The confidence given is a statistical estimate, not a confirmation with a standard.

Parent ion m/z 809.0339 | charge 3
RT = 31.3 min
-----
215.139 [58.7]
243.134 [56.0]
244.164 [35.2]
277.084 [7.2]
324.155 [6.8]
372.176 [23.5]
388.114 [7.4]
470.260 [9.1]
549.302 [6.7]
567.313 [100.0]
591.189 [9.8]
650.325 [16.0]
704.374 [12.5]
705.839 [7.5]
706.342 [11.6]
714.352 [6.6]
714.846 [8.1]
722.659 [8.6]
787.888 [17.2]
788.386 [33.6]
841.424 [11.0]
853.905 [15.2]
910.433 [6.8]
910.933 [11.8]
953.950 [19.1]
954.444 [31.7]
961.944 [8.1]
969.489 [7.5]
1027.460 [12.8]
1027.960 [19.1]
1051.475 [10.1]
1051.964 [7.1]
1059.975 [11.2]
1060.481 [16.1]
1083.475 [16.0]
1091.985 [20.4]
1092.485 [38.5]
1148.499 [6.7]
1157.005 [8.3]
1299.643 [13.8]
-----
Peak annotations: 244.164 (y2); 470.260 (y4); 567.313 (y5); 704.374 (y6); 841.424 (y7); 969.489 (y8); 1299.643 (y12); 650.325 (y12(2+)); 714.352 (y13(2+)); 787.888 (y14(2+)); 910.433 (y16(2+)); 953.950 (y17(2+)); 1027.460 (y18(2+)); 1091.985 (y19(2+)); 243.134 (b2); 372.176 (b3); 549.302 (y5-H2O); 705.839 (y13-NH3(2+)); 1083.475 (y19-NH3(2+)); 215.139 (a2); 277.084 (EM(+15.99) internal); 324.155 (PPE internal); 706.342 (y13-NH3(2+)+i); 910.933 (y16(2+)+i); 954.444 (y17(2+)+i); 1027.960 (y18(2+)+i); 1092.485 (y19(2+)+i)
Suggested sequence: LEEM(+15.99)SNMFQSSGVQHHPPEPK (confidence 80%); alternatively LEEMSNM(+15.99)FQSSGVQHHPPEPK (confidence 20%)
These differ only in where the modification sits.
Taxon: Homo sapiens | Observed mass: 2424.080 Da

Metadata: The biological source of the sample is Homo sapiens. The enzyme used for digestion was trypsin. Fragmentation | HCD.